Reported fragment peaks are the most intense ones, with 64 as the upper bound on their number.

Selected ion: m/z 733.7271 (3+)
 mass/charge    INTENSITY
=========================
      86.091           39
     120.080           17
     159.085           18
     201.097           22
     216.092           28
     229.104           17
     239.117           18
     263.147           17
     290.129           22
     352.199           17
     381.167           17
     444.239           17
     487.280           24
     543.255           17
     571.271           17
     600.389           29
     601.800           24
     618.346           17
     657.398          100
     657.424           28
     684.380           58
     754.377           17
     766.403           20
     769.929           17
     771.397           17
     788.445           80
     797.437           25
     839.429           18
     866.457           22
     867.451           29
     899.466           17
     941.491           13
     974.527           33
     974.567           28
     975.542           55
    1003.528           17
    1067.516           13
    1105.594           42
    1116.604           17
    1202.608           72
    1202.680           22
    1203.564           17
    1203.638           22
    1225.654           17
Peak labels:
mz,ion
571.271,b5
600.389,y5
601.800,y10++
657.398,y6
684.380,b6
788.445,y7
797.437,b7
866.457,b8-H2O
867.451,b8-NH3
974.527,y8
1202.608,y10
1225.654,b11
First choice: SQVQQLISLPMWMGLQLAR
Posterior probability: 0.90
Molecular formula: C98H163N27O26S2
Monoisotopic mass: 2198.1704 Da
Explained intensity: 43%
Backbone bonds with an ion: 8 of 18
Protein's organism: Homo sapiens
Observed mass: 2198.159 Da

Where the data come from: The biological source of the sample is Homo sapiens. Tryptic digest of 4 µg cell lysate injected directly onto a 2 m, 100 µm i.d. monolithic silica C18 capillary column; 8 h gradient at 500 nL/min; TripleTOF 5600. The digestion used trypsin. The mass spectrometer used for acquisition was TripleTOF 5600.